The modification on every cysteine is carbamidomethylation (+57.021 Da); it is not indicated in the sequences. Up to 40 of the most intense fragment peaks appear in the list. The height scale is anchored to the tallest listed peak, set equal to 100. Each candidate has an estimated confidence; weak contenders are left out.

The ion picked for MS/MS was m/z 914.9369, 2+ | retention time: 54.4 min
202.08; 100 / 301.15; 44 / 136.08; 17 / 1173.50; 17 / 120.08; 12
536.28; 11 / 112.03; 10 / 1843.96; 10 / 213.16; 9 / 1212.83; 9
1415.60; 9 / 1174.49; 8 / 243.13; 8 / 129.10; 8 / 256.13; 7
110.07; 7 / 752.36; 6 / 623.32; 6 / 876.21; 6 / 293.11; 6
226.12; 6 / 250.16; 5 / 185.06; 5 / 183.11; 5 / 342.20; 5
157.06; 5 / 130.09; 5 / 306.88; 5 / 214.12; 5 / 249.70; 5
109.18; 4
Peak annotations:
  536.28 y4
  623.32 y5 +S
  752.36 y6 +E
  1173.50 y9 +YEE
  202.08 b2 +SN
  301.15 b3 +V
  129.10 y1-H2O
  130.09 y1-NH3
  185.06 b2-NH3
  213.16 int. VL
  214.12 int. NV
  243.13 int. LE
  293.11 int. YE
  342.20 int. VLE
  120.08 Imm-F
  136.08 Imm-Y
Shortlist:
1. SNVLEIYEEESFQNK, 0.90
PTMs: none
Bonds covered: 6 of 14
Neutral mass: 1827.859 Da

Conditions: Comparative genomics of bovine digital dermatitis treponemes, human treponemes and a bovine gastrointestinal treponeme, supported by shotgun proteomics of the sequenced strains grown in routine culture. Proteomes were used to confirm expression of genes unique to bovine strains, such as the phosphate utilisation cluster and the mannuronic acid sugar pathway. Experimental condition: organism: Treponema pedis; material: cell pellet. For digestion, trypsin was used. Spectra were acquired on Q Exactive.